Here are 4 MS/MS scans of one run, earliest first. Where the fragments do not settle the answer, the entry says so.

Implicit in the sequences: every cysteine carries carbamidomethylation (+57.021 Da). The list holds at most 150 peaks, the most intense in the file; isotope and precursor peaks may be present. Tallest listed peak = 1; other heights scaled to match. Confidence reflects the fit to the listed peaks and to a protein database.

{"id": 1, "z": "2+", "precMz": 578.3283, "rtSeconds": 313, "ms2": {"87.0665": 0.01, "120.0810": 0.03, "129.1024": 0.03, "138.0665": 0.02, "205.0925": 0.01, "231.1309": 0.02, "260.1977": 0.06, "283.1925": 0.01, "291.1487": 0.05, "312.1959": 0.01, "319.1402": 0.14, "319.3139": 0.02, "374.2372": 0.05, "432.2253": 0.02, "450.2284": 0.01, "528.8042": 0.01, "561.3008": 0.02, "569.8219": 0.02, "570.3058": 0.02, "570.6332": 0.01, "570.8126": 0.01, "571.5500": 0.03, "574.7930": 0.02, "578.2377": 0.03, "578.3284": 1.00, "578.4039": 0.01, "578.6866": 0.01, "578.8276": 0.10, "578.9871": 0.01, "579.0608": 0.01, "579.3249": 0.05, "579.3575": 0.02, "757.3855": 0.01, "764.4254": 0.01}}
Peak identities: none made
Possible peptides: no peptide assigned

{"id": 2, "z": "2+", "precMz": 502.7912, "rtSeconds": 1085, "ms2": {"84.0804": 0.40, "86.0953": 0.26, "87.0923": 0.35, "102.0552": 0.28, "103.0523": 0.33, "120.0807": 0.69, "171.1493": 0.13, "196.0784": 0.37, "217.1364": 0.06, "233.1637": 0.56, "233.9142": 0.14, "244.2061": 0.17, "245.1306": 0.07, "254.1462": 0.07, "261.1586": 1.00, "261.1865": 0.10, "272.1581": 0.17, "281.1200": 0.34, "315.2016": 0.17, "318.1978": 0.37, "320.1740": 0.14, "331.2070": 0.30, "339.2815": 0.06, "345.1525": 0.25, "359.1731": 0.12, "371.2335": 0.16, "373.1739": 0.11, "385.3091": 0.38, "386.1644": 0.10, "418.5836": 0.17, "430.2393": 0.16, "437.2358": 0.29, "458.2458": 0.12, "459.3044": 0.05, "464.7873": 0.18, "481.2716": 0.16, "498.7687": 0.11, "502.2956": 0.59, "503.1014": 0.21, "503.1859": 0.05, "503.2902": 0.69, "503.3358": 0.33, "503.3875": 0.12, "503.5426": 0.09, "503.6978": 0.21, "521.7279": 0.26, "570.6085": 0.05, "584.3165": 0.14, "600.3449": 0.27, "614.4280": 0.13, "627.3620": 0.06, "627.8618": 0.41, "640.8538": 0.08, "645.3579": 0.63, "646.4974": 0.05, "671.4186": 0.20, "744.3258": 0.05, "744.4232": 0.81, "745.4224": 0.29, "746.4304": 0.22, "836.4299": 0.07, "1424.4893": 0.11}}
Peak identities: none made
Possible peptides: no peptide assigned

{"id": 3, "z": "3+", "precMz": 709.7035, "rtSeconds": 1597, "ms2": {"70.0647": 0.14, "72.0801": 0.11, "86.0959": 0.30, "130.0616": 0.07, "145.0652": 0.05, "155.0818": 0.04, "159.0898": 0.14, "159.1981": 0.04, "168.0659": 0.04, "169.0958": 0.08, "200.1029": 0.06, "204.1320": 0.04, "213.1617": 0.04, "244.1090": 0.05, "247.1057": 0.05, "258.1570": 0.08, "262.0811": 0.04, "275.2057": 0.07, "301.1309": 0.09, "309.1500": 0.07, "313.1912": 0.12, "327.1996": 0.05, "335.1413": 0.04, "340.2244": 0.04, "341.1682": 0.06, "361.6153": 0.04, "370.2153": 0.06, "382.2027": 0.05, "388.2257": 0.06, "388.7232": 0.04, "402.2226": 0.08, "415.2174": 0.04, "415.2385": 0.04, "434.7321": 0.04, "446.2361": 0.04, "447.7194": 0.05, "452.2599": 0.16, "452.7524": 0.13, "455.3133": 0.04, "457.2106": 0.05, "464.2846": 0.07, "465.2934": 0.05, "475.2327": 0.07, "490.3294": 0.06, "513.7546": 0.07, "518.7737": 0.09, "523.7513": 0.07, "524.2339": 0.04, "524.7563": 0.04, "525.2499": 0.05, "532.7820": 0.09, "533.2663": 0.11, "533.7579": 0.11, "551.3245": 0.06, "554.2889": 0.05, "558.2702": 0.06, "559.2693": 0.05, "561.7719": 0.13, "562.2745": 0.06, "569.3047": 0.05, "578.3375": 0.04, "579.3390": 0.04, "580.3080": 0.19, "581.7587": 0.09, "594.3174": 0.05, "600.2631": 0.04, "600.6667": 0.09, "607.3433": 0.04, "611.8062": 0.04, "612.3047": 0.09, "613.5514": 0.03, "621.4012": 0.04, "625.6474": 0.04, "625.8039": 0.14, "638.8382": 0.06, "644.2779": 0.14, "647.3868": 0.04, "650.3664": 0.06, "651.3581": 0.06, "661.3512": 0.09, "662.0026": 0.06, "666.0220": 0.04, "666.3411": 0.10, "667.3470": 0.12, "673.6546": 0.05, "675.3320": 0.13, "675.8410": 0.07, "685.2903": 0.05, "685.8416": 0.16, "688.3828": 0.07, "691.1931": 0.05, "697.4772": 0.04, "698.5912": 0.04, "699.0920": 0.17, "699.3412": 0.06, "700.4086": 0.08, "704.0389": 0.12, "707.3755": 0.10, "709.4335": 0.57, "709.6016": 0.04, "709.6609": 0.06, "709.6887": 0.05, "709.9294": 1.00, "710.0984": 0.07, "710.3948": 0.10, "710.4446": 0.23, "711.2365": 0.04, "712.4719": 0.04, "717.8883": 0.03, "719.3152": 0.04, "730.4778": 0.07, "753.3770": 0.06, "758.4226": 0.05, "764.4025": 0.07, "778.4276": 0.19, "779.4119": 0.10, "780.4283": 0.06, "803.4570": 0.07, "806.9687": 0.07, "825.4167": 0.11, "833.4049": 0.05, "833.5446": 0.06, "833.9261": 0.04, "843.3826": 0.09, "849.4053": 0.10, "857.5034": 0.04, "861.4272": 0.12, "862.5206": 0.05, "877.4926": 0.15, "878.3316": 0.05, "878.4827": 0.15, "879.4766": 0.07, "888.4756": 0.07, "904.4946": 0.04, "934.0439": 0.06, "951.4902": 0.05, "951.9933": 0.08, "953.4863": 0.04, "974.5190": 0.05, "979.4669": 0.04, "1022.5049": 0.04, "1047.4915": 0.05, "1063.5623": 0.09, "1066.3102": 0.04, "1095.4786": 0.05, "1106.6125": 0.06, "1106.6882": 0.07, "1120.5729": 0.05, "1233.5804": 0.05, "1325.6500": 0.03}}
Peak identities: y3(2+) +FLK 204.1320, y4 +G 464.2846, y5 +W 650.3664, y6 +G 707.3755, y7 +A 778.4276, y8 +V 877.4926, y9 +W 1063.5623, y10(2+) +C 612.3047, y16(2+) 951.4902, b6 578.3375, b8 +PQ 803.4570, b8(2+) 402.2226, b9 +T 904.4946, b9(2+) 452.7524, b11(2+) +CW 625.8039, b12(2+) +V 675.3320, b10-NH3 1047.4915, b10-H2O(2+) 523.7513, b11-NH3 1233.5804, b12-H2O(2+) 666.3411, precursor-NH3(3+) 704.0389, int GWG 301.1309, immonium P 70.0647, immonium V 72.0801, immonium L/I 86.0959, immonium W 159.0898, y16(2+) M+1 951.9933
Possible peptides:
1. AGPPRVPQTCWVAGWGFLK: 0.99
Organism: Equus caballus; Order not shown by the fragments: A1-P3, P4-V6, P7-Q8, F17-K19

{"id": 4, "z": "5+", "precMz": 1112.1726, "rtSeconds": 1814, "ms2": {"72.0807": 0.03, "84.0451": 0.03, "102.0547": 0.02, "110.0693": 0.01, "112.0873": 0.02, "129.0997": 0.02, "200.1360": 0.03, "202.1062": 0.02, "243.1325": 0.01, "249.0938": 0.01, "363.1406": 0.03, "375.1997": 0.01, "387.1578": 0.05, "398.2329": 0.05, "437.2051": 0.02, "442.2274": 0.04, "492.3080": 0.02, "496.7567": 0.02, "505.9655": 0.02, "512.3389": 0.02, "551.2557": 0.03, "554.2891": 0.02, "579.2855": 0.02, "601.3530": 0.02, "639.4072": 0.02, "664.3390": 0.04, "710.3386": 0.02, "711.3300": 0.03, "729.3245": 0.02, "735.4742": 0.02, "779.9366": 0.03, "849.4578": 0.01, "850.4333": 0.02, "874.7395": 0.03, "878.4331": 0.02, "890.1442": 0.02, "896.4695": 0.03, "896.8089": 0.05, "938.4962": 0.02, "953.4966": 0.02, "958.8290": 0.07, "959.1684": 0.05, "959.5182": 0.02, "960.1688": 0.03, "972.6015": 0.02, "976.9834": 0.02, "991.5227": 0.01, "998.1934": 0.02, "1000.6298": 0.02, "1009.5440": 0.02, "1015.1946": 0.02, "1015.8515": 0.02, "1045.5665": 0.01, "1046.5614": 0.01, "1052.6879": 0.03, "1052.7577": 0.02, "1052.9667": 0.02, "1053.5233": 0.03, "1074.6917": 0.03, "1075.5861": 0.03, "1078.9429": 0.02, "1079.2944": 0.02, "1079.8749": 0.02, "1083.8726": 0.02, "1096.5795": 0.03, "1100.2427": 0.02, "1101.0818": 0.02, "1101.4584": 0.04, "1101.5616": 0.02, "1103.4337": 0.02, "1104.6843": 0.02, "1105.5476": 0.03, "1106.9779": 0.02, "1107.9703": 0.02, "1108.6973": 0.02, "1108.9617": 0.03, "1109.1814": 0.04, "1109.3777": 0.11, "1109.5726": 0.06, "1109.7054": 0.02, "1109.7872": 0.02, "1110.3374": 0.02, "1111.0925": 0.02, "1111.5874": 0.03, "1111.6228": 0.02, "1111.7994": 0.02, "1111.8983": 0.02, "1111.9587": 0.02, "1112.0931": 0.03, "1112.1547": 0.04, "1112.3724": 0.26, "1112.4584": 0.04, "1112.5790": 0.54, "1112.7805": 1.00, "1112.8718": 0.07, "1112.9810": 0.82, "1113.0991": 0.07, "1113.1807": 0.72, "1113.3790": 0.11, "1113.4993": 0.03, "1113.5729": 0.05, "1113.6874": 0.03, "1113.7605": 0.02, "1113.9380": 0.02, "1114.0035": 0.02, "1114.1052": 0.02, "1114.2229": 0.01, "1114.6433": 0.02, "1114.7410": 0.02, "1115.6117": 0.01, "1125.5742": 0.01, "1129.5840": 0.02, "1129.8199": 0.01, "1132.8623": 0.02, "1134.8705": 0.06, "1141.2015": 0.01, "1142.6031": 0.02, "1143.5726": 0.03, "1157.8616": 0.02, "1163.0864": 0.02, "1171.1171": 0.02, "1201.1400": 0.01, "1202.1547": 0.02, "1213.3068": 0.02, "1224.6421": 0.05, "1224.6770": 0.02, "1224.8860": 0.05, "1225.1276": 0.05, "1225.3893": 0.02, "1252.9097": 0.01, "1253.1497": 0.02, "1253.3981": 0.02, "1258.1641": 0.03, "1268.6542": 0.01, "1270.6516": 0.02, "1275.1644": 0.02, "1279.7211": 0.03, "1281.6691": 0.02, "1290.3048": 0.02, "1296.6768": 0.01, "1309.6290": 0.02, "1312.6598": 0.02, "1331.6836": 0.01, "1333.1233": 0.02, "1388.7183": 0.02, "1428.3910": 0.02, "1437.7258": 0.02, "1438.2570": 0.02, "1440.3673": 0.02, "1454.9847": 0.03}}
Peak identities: none made
Possible peptides: no reliable match

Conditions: Sample origin: Equus caballus. Experimental condition: material: spermatozoa; method: reversed-phase UHPLC, positive ESI, Q-TOF, auto MS/MS, label-free. Peptides were generated by digestion with trypsin. Fragmentation was done with CID.